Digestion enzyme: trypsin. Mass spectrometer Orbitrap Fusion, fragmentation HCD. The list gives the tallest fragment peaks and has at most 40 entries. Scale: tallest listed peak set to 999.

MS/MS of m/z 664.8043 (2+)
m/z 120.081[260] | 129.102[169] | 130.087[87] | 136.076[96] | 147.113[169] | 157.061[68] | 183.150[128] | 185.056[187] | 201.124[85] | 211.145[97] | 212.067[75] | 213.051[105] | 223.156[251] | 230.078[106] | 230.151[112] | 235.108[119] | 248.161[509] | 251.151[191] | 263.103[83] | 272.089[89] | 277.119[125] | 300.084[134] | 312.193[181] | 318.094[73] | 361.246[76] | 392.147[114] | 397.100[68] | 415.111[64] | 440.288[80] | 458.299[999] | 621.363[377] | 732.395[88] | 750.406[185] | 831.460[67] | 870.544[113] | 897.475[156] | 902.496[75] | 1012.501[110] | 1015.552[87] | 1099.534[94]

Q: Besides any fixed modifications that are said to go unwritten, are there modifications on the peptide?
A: None to report.

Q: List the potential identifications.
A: DDSNFEYPITK, 99%

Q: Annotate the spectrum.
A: 120.08 (F immonium), 129.10 (y1-H2O), 130.09 (y1-NH3), 136.08 (Y immonium), 147.11 (y1), 183.15 (internal PI-CO), 211.15 (internal PI), 213.05 (b2-H2O), 230.15 (y2-H2O), 248.16 (y2), 277.12 (internal FE), 300.08 (b3-H2O), 312.19 (internal PIT), 318.09 (b3), 361.25 (y3), 415.11 (b4-NH3), 440.29 (y4-H2O), 458.30 (y4), 621.36 (y5), 732.40 (y6-H2O), 750.41 (y6), 897.48 (y7)

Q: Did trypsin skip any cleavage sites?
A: Zero.